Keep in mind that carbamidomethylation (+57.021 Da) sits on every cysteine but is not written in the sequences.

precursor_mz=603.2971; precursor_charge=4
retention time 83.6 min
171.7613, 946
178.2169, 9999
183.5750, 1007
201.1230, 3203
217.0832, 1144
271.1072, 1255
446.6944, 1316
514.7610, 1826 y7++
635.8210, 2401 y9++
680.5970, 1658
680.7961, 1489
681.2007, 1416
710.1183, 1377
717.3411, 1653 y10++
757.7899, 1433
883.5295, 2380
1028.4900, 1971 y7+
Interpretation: FSLDAAAGMLYLESK[GG]NCIHR
Confidence: 0.60
Measured neutral mass: 2409.159 Da

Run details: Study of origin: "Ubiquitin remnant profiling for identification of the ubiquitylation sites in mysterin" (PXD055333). The sample was obtained from Homo sapiens. Recorded for this sample: strain: HEK293T; material: cells; genotype: mysterin RING finger mutant (H4014N) overexpression; extract: K-ε-GG ubiquitin remnant peptide enrichment. Peptides were produced with trypsin as the protease. MS instrument: Orbitrap Fusion Lumos | fragmentation: HCD.